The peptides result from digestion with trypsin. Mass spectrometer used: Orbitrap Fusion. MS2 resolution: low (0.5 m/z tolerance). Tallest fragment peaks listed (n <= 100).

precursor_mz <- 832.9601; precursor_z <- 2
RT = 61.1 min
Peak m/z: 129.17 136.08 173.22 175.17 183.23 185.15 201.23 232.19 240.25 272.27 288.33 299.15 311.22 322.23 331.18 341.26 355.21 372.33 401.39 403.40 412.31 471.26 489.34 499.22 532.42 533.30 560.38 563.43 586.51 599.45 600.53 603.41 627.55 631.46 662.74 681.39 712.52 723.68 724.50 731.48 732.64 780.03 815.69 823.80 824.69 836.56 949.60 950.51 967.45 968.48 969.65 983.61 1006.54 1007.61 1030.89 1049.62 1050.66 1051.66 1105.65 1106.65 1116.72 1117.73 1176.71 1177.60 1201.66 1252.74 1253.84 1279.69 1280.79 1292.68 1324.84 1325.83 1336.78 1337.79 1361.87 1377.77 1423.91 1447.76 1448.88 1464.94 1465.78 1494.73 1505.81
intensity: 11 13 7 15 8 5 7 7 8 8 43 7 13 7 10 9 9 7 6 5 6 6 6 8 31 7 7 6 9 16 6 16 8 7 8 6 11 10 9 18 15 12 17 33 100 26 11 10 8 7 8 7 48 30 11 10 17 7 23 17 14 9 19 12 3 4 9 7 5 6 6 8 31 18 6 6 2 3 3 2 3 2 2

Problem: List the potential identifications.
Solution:
1. QLVAHFQEIPVDLR	confident, 99%

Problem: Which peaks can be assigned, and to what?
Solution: 175.17 y1, 288.33 y2, 403.40 y3, 599.45 y5, 712.52 y6, 969.65 y8, 1116.72 y9, 1253.84 y10, 627.55 y10++, 1324.84 y11, 1423.91 y12, 341.26 b3, 412.31 b4, 1377.77 b12, 532.42 b5-NH3, 1049.62 b9-NH3, 823.80 p-H2O++, 533.30 b5-NH3 13C, 600.53 y5 13C, 1117.73 y9 13C

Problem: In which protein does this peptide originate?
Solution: Eukaryotic translation initiation factor 3 subunit F (TIF3F1, O04202), residues 164 to 177 (other genes whose proteins hold it: 1).

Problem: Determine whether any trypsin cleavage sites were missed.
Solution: The peptide contains none.